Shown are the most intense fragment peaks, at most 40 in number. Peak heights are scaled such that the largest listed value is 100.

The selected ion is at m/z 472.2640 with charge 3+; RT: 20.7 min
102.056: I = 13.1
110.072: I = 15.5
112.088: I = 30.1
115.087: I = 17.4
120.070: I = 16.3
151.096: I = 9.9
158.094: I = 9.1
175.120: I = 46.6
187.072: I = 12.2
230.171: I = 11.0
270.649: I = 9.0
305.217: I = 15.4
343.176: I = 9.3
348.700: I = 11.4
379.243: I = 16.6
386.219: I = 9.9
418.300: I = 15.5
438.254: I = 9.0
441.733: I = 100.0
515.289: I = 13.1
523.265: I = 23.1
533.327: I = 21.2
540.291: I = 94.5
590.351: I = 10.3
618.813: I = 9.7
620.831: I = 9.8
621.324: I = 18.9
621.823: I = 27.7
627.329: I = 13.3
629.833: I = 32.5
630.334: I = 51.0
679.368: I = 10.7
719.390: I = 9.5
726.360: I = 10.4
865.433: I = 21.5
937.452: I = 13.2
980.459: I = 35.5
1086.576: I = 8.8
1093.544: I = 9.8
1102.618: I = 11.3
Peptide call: [TMTpro]-LDGERPGPNR, probability 99%
Mods: a TMTpro tag on the N-terminus
Calculated monoisotopic mass: 1413.7649 Da
Precursor error: +3.7 ppm
Explained intensity: 65%
Protein match: Metastasis-associated protein MTA1 (Mta1, Q8K4B0)
Residues: 436-445
Species: Mus musculus
Measured neutral mass: 1413.770 Da
Stretches of unproven order: P6-G7, P8-N9
Fragment assignments:
* 175.120 = y1+
* 386.219 = y3+
* 540.291 = y5+
* 270.649 = y5++
* 348.700 = y6++
* 441.733 = y8++
* 418.300 = b1+
* 533.327 = b2+
* 590.351 = b3+
* 719.390 = b4+
* 438.254 = b5++
* 515.289 = b7++
* 620.831 = b9++
* 158.094 = y1-NH3+
* 523.265 = y5-NH3+
* 679.368 = y6-NH3+
* 865.433 = y8-NH3+
* 980.459 = y9-NH3+
* 187.072 = int. GE
* 343.176 = int. GER
* 102.056 = immonium E
* 112.088 = immonium R-NH3
* 305.217 = intact tag

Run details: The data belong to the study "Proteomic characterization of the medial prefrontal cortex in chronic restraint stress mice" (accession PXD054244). Sample source (organism): Mus musculus. The sample: material: medial prefrontal cortex. Digest: trypsin. MS instrument: Orbitrap Fusion Lumos.